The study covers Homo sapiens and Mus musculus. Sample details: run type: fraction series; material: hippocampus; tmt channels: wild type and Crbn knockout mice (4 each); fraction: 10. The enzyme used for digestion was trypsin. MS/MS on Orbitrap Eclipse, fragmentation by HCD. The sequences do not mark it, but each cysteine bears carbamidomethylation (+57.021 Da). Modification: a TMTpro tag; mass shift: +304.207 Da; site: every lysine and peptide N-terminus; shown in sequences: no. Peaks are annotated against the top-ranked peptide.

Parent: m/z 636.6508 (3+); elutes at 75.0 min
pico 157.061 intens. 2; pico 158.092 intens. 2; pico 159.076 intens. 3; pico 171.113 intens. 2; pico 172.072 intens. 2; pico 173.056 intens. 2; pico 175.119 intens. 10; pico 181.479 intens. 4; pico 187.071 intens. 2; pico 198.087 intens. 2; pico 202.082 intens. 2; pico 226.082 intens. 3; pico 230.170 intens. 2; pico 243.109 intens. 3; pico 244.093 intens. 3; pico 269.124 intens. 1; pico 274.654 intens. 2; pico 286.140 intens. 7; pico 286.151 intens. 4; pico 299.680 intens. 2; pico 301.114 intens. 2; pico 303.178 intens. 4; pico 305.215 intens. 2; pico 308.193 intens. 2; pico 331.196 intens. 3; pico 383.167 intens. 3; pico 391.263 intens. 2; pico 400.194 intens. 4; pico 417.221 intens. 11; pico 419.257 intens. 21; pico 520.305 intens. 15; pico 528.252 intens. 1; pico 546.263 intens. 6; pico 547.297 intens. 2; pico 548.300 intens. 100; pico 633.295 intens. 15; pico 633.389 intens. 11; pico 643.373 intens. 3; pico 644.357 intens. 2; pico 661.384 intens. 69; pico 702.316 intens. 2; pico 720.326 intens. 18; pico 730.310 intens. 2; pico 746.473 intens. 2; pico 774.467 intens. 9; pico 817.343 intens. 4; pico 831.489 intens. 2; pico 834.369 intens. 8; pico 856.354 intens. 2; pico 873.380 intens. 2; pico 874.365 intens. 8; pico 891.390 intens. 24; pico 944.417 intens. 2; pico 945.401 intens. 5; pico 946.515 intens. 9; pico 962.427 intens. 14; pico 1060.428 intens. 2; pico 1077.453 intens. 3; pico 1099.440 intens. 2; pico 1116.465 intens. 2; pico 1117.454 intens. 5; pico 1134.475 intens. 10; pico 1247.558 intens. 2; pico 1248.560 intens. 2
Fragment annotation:
| m/z | ion |
|---|---|
| 175.119 | y1 |
| 303.178 | y2 |
| 417.221 | y3 |
| 546.263 | y4 |
| 633.295 | y5 |
| 720.326 | y6 |
| 834.369 | y7 |
| 891.390 | y8 |
| 962.427 | y9 |
| 1077.453 | y10 |
| 1134.475 | y11 |
| 1247.558 | y12 |
| 419.257 | b1 |
| 548.300 | b2 |
| 661.384 | b3 |
| 774.467 | b4 |
| 831.489 | b5 |
| 946.515 | b6 |
| 158.092 | y1-NH3 |
| 286.151 | y2-NH3 |
| 400.194 | y3-NH3 |
| 528.252 | y4-H2O |
| 702.316 | y6-H2O |
| 817.343 | y7-NH3 |
| 873.380 | y8-H2O |
| 874.365 | y8-NH3 |
| 944.417 | y9-H2O |
| 945.401 | y9-NH3 |
| 1060.428 | y10-NH3 |
| 1116.465 | y11-H2O |
| 1117.454 | y11-NH3 |
| 643.373 | b3-H2O |
| 644.357 | b3-NH3 |
| 391.263 | a1 |
| 520.305 | a2 |
| 633.389 | a3 |
| 746.473 | a4 |
| 159.076 | int. DA-CO |
| 171.113 | int. LG |
| 172.072 | int. GN |
| 173.056 | int. GD |
| 187.071 | int. DA |
| 202.082 | int. NS |
| 226.082 | int. EN-H2O |
| 243.109 | int. NQ |
| 244.093 | int. EN |
| 286.140 | int. LGD |
| 301.114 | int. GDAG |
| 305.215 | intact tag |
| 1248.560 | y12 isotope |
Candidate: NELLGDAGNSSENQR, 99%
Modified residues: only the fixed ones; Chemical formula: C70[13C]7H127N23[15N]2O31; Theoretical neutral mass: 1906.9305 Da; Precursor mass error: +0.0 ppm; Bonds covered: 14 of 14; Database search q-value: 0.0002; Protein's organism: Mus musculus; Residues whose order the peaks leave open: none